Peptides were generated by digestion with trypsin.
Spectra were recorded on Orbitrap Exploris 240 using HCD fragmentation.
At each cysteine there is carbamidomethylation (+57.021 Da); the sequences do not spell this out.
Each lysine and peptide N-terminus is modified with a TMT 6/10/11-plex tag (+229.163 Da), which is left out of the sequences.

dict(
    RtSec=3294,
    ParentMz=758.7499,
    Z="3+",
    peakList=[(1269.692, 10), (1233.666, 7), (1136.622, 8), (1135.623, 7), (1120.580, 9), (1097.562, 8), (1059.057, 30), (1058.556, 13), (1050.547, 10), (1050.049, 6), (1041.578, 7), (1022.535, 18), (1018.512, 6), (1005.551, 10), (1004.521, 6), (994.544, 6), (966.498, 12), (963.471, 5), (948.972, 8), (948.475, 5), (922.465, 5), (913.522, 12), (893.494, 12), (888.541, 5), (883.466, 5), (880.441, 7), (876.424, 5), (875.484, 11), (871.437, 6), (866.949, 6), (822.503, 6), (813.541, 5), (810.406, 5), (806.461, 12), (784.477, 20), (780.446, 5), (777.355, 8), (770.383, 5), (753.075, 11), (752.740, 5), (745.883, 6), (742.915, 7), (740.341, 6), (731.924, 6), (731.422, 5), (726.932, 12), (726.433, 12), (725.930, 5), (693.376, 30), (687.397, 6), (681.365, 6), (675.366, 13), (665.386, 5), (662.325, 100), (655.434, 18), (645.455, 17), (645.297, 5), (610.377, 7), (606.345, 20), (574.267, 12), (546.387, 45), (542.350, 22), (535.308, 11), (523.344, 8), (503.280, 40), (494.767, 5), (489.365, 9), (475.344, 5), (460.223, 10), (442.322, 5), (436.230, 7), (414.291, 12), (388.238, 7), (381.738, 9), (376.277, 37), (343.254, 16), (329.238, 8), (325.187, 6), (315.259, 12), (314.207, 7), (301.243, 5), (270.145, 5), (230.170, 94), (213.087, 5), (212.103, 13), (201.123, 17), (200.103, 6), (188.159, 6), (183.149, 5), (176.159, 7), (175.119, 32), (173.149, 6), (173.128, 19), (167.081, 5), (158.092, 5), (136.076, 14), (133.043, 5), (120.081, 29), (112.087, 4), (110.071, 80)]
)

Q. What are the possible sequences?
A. IAQLEEQLDNETKER (firm)

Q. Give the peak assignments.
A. {"y1": 175.12, "y4 2+": 381.74, "y6": 1005.55, "y6 2+": 503.28, "y7": 1120.58, "y8": 1233.67, "y9 2+": 681.37, "y10 2+": 745.88, "y11 2+": 810.41, "y12 2+": 866.95, "y14 2+": 966.50, "b1": 343.25, "b2": 414.29, "b3": 542.35, "b4": 655.43, "b5": 784.48, "b6": 913.52, "b7": 1041.58, "b9": 1269.69, "y1-NH3": 158.09, "y6-NH3 2+": 494.77, "y13-NH3 2+": 922.47, "a1": 315.26, "parent-H2O 3+": 752.74, "parent-NH3 3+": 753.08, "imm. R-NH3": 112.09, "cleaved tag": 230.17}
Further peaks fit a co-eluting peptide: GTFASLSELHCDKLHVDPENFR [z=4] - b2 388.24, y3 436.23, b3 535.31, b4 606.35, y5 662.33, b5 693.38, y6 777.36, b6 806.46, y7 876.42, b7 893.49, b8 1022.54, b9 1135.62